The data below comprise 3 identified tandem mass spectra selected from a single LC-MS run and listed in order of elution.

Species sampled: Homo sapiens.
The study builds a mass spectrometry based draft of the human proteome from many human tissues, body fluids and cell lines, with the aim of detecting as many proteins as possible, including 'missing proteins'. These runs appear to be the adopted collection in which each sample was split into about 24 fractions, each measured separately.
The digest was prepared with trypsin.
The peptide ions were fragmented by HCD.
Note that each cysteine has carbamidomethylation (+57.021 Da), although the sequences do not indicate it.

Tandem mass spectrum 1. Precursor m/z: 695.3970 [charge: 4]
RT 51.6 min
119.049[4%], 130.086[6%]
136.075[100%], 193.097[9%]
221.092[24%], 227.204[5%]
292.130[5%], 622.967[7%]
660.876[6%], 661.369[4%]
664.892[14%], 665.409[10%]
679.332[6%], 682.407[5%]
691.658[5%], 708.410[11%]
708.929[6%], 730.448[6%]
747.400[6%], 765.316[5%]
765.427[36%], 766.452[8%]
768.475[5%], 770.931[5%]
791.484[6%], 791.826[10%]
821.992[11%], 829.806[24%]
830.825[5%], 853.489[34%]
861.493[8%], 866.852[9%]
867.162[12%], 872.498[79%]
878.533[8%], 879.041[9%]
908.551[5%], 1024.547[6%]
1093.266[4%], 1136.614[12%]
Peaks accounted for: y11²⁺ at 664.892 | y12²⁺ +S at 708.410 | y13²⁺ +N at 765.427 | y20³⁺ at 791.484 | y21³⁺ +D at 829.806 | y22³⁺ +A at 853.489 | y23³⁺ +G at 872.498 | b2 +YG at 221.092 | b3 +A at 292.130 | b10 at 1136.614 | y1-NH3 at 130.086 | a2 at 193.097 | imm(Y) at 136.075
Shortlist:
1. YGADALRLYLINSPVVRAENLRFK (90%)
Elemental formula: C127H204N36O34 | Order not shown by the fragments: A5-L10, P14-K24

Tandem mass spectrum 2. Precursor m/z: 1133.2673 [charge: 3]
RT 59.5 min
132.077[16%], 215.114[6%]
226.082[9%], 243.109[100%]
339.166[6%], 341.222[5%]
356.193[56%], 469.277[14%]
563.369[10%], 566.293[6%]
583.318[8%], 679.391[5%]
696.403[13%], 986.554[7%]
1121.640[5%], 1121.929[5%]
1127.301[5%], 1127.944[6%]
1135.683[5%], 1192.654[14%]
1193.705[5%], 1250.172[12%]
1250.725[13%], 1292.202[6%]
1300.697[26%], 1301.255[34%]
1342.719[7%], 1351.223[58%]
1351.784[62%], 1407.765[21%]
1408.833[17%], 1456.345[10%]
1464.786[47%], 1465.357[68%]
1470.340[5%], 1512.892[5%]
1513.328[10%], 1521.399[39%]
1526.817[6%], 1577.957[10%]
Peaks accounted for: y4 at 563.369 | y17²⁺ at 986.554 | y21²⁺ at 1192.654 | y22²⁺ +D at 1250.172 | y23²⁺ +T at 1300.697 | y24²⁺ +T at 1351.223 | y25²⁺ +L at 1407.765 | y26²⁺ +N at 1464.786 | b2 +NQ at 243.109 | b3 +I at 356.193 | b4 +L at 469.277 | b5 +N at 583.318 | b6 +L at 696.403 | y24-NH3²⁺ at 1342.719 | b2-NH3 at 226.082 | b3-NH3 at 339.166 | b5-NH3 at 566.293 | a2 at 215.114 | internal ILN at 341.222
Shortlist:
1. NQILNLTTDNANILLQIDNARLAADDFRLK at M+1 (90%)
Elemental formula: C147H246N44O48 | Order not shown by the fragments: N1-Q2, N10-I13, L14-D26, F27-K30

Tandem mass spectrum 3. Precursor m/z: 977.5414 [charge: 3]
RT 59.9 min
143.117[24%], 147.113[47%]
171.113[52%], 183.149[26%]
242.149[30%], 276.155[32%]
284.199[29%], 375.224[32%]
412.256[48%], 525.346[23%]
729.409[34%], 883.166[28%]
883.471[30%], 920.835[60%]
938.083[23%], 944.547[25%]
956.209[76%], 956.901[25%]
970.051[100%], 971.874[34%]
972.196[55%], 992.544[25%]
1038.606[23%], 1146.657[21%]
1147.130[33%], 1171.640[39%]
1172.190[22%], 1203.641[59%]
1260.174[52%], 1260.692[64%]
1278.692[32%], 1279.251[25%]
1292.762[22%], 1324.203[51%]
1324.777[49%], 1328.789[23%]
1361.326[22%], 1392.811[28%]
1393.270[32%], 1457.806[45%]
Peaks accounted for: y1 +K at 147.113 | y2 +E at 276.155 | y3 +V at 375.224 | y12 at 1457.806 | y12²⁺ at 729.409 | y17²⁺ at 970.051 | y21²⁺ at 1203.641 | y22²⁺ +L at 1260.174 | y23²⁺ +Q at 1324.203 | y24³⁺ +I at 920.835 | b2 +VA at 171.113 | b3 +I at 284.199 | b4 +Q at 412.256 | b5 +L at 525.346 | b21²⁺ at 1171.640 | b23²⁺ +VD at 1278.692 | a2 at 143.117 | parent-CH4SO³⁺ at 956.209 | parent-NH3³⁺ at 971.874 | internal IQ at 242.149
Shortlist:
1. VAIQLNDTHPALSIPELM(+15.99)RILVDVEK (90%)
Elemental formula: C130H220N34O40S | Order not shown by the fragments: V1-A2, N6-H9, P10-I14, P15-L21, V22-D23